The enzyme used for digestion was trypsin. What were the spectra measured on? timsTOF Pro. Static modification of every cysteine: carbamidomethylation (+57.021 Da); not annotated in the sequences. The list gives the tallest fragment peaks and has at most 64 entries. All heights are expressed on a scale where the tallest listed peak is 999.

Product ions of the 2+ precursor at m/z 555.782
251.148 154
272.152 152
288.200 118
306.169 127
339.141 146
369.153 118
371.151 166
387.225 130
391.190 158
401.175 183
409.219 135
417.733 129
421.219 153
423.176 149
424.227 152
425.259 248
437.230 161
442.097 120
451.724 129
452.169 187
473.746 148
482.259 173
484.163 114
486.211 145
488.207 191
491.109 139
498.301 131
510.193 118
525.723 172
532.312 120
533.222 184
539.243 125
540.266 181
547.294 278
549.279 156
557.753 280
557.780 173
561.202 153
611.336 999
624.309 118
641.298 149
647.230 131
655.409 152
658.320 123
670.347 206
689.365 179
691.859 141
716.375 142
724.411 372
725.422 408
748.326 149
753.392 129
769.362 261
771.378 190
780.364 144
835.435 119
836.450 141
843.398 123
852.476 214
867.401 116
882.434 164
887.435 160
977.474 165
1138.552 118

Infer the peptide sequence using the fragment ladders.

Precursor m/z 555.782, charge 2+, neutral mass 1109.549 Da.

y ladder from the C-terminus, baseline water + proton = 19.018:
y2 288.200: +269.182 = a gap, perhaps L/I + R
y3 425.259: +137.059 = H
y4 611.336: +186.077 = W
y5 724.411: +113.075 = L/I
y6 852.476: +128.065 = Q
How far from the last y ion to MH+? 258.08 = possibly E + E

Putting the steps together: [gap 258.08]QLWH[gap 269.182]. This is not a full sequence. Each L may be isoleucine.

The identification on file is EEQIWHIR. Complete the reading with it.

EE weighs 258.085, for the gap of 258.08.
IR weighs 269.185, for the gap of 269.182.
The whole peptide comes to 1109.562 Da, against 1109.549 measured.

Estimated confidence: near certain
Peaks accounted for: y2 288.200, y3 425.259, y4 611.336, y4^2 306.169, y5 724.411, y6 852.476, y7-H2O^2 482.259